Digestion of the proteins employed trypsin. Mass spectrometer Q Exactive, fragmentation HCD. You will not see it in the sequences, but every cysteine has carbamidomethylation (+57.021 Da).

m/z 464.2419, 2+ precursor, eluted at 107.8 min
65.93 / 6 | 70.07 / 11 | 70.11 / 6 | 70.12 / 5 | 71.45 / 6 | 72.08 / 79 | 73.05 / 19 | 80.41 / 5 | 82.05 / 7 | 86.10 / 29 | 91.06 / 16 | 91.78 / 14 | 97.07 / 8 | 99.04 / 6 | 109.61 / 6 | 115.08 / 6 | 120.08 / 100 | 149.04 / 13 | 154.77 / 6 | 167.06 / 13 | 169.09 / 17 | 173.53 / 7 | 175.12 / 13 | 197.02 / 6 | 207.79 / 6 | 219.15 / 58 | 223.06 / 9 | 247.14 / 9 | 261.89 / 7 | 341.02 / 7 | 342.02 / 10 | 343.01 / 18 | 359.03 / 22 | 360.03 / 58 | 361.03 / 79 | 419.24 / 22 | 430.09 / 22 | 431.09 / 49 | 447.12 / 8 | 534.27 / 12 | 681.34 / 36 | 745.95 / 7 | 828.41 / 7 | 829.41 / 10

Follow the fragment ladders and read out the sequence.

A precursor at m/z 464.2419 with charge 2+ means a neutral mass of 926.469 Da.

y ladder, read from the C-terminal end, beginning with water plus a proton (19.018):
y1 175.12: +156.10 = R
y3 419.24: +244.12 = tentatively F + P, or L/I + M, order unknown
y4 534.27: +115.03 = D
y5 681.34: +147.07 = F
y6 828.41: +147.07 = F
MH+ - last y ion: 99.07 = V

These singly charged ions give only part of the sequence: VFFD<gap 244.12>R.

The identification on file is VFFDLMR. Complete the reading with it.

244.12 = LM (calculated 244.125)
Its calculated mass is 926.468 Da, and the precursor gives 926.469.

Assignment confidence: almost certain
Fragment assignments: immonium V 72.08 | immonium L/I 86.10 | immonium F 120.08 | y1 175.12 | a2 219.15 | b2 247.14 | y3 419.24 | y4 534.27 | y5 681.34 | y6 828.41